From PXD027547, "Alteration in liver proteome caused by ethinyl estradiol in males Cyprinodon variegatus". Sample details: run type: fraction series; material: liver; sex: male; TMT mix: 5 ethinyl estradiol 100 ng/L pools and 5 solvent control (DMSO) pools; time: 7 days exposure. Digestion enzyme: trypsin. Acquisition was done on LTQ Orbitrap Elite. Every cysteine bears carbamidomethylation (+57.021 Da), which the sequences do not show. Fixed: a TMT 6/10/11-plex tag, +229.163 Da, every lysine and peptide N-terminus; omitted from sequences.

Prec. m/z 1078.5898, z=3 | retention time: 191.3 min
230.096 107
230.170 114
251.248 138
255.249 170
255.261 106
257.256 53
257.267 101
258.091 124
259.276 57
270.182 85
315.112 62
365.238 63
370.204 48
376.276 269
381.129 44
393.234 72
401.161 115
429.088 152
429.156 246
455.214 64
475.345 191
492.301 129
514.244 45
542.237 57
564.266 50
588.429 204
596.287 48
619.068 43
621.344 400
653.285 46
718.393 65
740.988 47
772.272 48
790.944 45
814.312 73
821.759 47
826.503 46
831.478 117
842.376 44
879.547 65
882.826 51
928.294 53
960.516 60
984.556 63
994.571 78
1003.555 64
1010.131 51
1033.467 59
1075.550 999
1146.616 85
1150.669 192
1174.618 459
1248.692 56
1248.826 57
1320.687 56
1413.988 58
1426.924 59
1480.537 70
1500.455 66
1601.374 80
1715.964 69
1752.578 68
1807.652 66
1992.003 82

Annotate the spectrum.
{"376.276": "y1 +K", "475.345": "y2 +V", "588.429": "y3 +L", "879.547": "y5 +QY", "994.571": "y6 +D", "1150.669": "y8 +GV", "393.234": "b1 +Y", "492.301": "b2 +V", "621.344": "b3 +E", "718.393": "b4 +P", "831.478": "b5 +I", "960.516": "b6 +E", "1075.550": "b7 +D", "1174.618": "b8 +V", "365.238": "a1", "1146.616": "a8", "230.096": "internal-PC-CO", "258.091": "internal-PC", "270.182": "internal-IVG", "315.112": "internal-PCG", "429.156": "internal-PCGN", "455.214": "internal-PIED", "542.237": "internal-PCGNI", "230.170": "intact tag"}

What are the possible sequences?
* YVEPIEDVPCGNIVGLVGVDQYLVK - 99%

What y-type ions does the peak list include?
y1, y2, y3, y5, y6 and y8.

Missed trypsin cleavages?
None were missed.